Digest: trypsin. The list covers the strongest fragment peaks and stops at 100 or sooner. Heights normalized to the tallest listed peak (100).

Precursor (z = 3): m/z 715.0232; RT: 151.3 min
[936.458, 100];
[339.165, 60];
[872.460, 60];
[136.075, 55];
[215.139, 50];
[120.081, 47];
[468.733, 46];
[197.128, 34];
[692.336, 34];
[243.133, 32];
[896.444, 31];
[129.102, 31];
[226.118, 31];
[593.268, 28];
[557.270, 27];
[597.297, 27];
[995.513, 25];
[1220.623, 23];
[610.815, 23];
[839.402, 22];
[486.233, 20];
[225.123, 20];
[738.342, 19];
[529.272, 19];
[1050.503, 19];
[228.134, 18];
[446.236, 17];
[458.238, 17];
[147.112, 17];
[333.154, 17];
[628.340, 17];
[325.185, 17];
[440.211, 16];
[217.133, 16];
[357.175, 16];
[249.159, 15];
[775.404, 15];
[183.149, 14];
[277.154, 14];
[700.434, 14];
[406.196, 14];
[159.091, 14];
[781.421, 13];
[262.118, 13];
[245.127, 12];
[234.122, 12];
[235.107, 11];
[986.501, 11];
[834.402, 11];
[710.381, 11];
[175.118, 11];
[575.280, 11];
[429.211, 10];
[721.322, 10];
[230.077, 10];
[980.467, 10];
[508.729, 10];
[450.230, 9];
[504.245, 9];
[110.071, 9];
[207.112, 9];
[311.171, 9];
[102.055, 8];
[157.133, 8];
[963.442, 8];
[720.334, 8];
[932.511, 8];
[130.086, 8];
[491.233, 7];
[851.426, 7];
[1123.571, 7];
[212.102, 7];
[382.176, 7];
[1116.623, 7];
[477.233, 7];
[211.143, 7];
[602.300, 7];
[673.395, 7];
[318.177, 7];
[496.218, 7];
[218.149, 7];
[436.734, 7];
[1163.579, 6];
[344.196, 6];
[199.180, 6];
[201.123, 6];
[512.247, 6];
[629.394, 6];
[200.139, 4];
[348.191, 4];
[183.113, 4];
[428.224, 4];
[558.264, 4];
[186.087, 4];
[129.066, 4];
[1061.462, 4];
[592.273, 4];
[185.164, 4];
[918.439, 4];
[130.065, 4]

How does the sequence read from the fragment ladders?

Precursor m/z 715.0232 at 3+ works out to 2142.048 Da neutral mass.

Stepping through the y ions from the C-terminus, beginning from water plus a proton (19.018):
y1 147.112: +128.094 = K
y3 318.177: +171.065 = a mass that would fit G + N
y4 446.236: +128.059 = Q
y5 593.268: +147.032 = M(+15.99)
y6 692.336: +99.068 = V
y7 839.402: +147.066 = F
y8 936.458: +97.056 = P
y9 1050.503: +114.045 = N
y10 1163.579: +113.076 = L/I
Taking the last y ion from MH+ leaves 979.48 = a gap of unknown composition

Reading from the N-terminal end, the b series starts at a proton (1.007):
b2 243.133: +242.126 = a mass that would fit E + L/I, or K + N
b3 357.175: +114.042 = N
b4 504.245: +147.070 = F
b5 575.280: +71.035 = A
b6 738.342: +163.062 = Y
b7 851.426: +113.084 = L/I
b8 980.467: +129.041 = E

Partial sequence: <242.126>NFAYLELNPFVM[+15.9949]Q<171.065>K. L is written for L/I.

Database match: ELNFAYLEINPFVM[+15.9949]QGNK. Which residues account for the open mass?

The gap of 242.126 is EL, calculated 242.127.
The gap of 171.065 is GN, calculated 171.064.
Its calculated mass is 2142.046 Da, and the precursor gives 2142.048.

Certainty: 0.99
Assigned peaks:
147.112 → y1 +K
318.177 → y3 +GN
446.236 → y4 +Q
593.268 → y5 +M[+15.9949]
692.336 → y6 +V
839.402 → y7 +F
936.458 → y8 +P
468.733 → y8²⁺
1050.503 → y9 +N
1163.579 → y10 +I
243.133 → b2 +EL
357.175 → b3 +N
504.245 → b4 +F
575.280 → b5 +A
738.342 → b6 +Y
851.426 → b7 +L
980.467 → b8 +E
129.102 → y1-H2O
130.086 → y1-NH3
428.224 → y4-H2O
429.211 → y4-NH3
529.272 → y5-CH4SO
628.340 → y6-CH4SO
775.404 → y7-CH4SO
872.460 → y8-CH4SO
436.734 → y8-CH4SO²⁺
986.501 → y9-CH4SO
225.123 → b2-H2O
339.165 → b3-H2O
486.233 → b4-H2O
557.270 → b5-H2O
720.334 → b6-H2O
721.322 → b6-NH3
834.402 → b7-NH3
963.442 → b8-NH3
102.055 → a1
215.139 → a2
186.087 → int. QG
200.139 → int. LN-CO
207.112 → int. AY-CO
212.102 → int. NP
217.133 → int. PF-CO
228.134 → int. LN
234.122 → int. NF-CO
235.107 → int. AY
245.127 → int. PF
249.159 → int. YL-CO
262.118 → int. NF
277.154 → int. YL
325.185 → int. INP
333.154 → int. NFA
344.196 → int. PFV
348.191 → int. AYL
382.176 → int. FAY
406.196 → int. YLE
458.238 → int. NPFV
477.233 → int. AYLE
491.233 → int. PFVM[+15.9949]
496.218 → int. NFAY
120.081 → imm F
136.075 → imm Y